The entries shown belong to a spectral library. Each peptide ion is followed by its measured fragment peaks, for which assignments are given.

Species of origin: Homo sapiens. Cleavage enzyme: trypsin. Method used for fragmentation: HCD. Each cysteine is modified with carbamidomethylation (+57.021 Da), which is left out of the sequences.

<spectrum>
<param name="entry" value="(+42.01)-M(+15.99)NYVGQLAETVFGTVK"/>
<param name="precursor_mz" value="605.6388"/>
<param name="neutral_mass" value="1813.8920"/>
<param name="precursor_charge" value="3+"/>
<masses>120.081 129.103 130.087 136.076 147.113 148.043 162.059 169.061 173.129 185.129 186.088 190.054 192.049 201.088 212.104 233.093 235.145 246.182 250.119 278.114 285.156 288.135 299.172 304.097 332.160 347.229 360.155 370.208 377.182 386.241 387.204 398.241 403.157 404.251 422.140 439.166 467.161 469.277 521.208 533.310 551.320 562.260 566.229 623.251 650.389 658.321 675.347 681.358 687.310 729.359 733.298 751.312 751.436 847.371 862.469 864.389 880.480 933.506 951.517 1046.588 1064.602 1231.675 1249.684 1348.754</masses>
<heights>6 4 3 6 6 5 10 3 5 4 13 100 3 7 3 6 4 6 34 18 12 4 7 39 4 7 3 3 20 6 4 4 3 24 4 22 63 5 6 7 71 4 30 5 24 4 6 3 3 5 3 4 40 3 13 15 46 14 33 5 12 3 12 3</heights>
<ion>"Imm-F" "y1-H2O" "y1-NH3" "Imm-Y" "y1" "" "a1" "" "" "internal LA" "internal GQ" "b1" "" "internal AE" "" "" "" "y2" "internal NY-CO" "internal NY" "internal VGQ" "" "internal GQL" "b2" "" "y3" "" "internal GQLA" "internal NYV" "y4-H2O" "" "internal VGQL" "" "y4" "" "a3" "b3" "" "" "y5-H2O" "y5" "" "b4" "b5" "y6" "" "" "" "b6-CH4SO" "" "b6-H2O" "b6" "y7" "b7-NH3" "y8-H2O" "b7" "y8" "y9-H2O" "y9" "y10-H2O" "y10" "y12-H2O" "y12" "y13"</ion>
</spectrum>
Match confidence: confident